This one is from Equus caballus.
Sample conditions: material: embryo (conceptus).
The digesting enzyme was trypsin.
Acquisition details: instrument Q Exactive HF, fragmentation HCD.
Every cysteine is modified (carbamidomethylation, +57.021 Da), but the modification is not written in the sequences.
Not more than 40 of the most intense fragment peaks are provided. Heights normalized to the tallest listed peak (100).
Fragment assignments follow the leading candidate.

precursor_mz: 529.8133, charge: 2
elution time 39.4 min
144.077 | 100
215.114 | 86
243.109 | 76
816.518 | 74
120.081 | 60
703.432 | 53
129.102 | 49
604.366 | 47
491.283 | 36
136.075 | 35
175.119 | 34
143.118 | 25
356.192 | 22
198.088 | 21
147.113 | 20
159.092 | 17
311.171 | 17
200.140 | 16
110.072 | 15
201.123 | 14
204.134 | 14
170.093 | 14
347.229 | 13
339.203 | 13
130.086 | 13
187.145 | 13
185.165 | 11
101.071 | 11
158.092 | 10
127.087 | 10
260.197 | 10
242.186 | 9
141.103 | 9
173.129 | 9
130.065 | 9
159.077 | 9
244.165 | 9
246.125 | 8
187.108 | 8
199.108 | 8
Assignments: 101.071 a1; 129.102 y1-H2O; 130.086 y1-NH3; 147.113 y1; 215.114 a2; 243.109 b2; 356.192 b3; 491.283 y4; 604.366 y5; 703.432 y6; 816.518 y7
Sequence: QNLVIMGRK (highly likely, 90%)
PTMs: none | Chemical formula: C45H83N15O12S | Monoisotopic mass: 1057.6066 Da | Species: Equus caballus | Measured neutral mass: 1057.612 Da | Residues the ladder does not order: Q1-N2, M6-R8